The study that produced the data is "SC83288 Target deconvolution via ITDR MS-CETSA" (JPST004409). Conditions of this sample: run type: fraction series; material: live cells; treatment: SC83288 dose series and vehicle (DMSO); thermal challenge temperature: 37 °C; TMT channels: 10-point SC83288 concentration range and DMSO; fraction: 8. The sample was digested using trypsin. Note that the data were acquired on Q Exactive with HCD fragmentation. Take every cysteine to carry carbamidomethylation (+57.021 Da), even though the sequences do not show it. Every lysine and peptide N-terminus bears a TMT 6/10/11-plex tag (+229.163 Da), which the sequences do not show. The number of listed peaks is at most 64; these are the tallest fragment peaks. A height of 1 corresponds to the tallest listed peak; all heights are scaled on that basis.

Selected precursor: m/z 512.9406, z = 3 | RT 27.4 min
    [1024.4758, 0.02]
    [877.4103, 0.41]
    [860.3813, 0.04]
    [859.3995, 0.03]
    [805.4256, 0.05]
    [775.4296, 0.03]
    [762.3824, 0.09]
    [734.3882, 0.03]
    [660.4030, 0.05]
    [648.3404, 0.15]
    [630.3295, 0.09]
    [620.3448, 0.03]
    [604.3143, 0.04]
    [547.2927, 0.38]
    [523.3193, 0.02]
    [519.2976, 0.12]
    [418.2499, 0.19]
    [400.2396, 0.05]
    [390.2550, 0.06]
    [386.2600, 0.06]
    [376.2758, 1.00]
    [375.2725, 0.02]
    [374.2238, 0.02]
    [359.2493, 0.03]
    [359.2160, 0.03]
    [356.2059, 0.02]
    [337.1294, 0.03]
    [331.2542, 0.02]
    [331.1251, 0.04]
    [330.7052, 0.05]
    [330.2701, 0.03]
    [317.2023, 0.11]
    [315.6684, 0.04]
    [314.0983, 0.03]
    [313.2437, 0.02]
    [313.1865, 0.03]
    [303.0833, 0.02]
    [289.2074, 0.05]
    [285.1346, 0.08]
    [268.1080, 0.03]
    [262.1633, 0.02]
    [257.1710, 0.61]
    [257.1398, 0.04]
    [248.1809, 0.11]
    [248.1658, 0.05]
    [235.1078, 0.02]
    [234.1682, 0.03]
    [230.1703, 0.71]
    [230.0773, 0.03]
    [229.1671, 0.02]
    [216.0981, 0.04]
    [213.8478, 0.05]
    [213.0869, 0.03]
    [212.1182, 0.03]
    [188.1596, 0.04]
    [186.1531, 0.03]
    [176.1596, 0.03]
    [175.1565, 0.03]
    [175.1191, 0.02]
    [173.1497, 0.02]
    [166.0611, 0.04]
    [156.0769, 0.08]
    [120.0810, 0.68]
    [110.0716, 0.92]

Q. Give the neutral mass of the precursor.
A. Subtract 1.00728 from the m/z and multiply the result by 3: 1535.800 Da.

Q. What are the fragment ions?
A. {"H immonium": 110.0716, "F immonium": 120.0810, "int(TN)": 216.0981, "int(ND)": 230.0773, "intact tag": 230.1703, "int(FH-CO)": 257.1398, "y2++": 257.1710, "int(FH)": 285.1346, "a1+": 289.2074, "b1+": 317.2023, "y3++": 330.7052, "int(TND)": 331.1251, "y1-NH3+": 359.2493, "y1+": 376.2758, "a2+": 390.2550, "b2-H2O+": 400.2396, "b2+": 418.2499, "a3+": 519.2976, "b3+": 547.2927, "a4+": 620.3448, "b4-H2O+": 630.3295, "b4+": 648.3404, "y3+": 660.4030, "a5+": 734.3882, "b5+": 762.3824, "y4+": 775.4296, "b6-H2O+": 859.3995, "b6-NH3+": 860.3813, "b6+": 877.4103, "b7+": 1024.4758}

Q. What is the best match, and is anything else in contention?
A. STETNDFHK [confident]

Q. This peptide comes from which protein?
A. isoleucine--tRNA ligase (Q5KTV9), residues 591 to 599.

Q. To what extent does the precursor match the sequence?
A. The error is +0.9 ppm, given a calculated m/z of 512.9401.